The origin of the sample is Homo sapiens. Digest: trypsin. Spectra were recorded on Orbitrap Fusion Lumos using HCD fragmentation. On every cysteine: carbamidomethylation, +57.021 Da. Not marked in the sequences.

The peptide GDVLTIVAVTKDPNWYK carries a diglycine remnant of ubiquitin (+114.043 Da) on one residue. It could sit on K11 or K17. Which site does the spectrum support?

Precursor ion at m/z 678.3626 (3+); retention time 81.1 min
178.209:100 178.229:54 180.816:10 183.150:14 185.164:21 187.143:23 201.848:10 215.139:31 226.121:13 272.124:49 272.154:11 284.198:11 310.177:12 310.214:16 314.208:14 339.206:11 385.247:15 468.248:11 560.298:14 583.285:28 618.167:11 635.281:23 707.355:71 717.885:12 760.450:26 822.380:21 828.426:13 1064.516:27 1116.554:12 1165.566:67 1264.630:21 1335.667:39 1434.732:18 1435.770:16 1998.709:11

For y2 at 310.177, y5 at 707.355 and y6 at 822.380, K11 gives a match and placement on K17 gives none. So it is K11: GDVLTIVAVTK[GG]DPNWYK.

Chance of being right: 99%
Annotated peaks:
310.177  y2
707.355  y5
822.380  y6
1064.516  y7
1165.566  y8
583.285  y8++
1264.630  y9
1335.667  y10
1434.732  y11
272.124  b3
468.248  b5-H2O
187.143  int(LT-CO)
215.139  int(LT)
284.198  int(IVA)
314.208  int(VLT)
385.247  int(TIVA)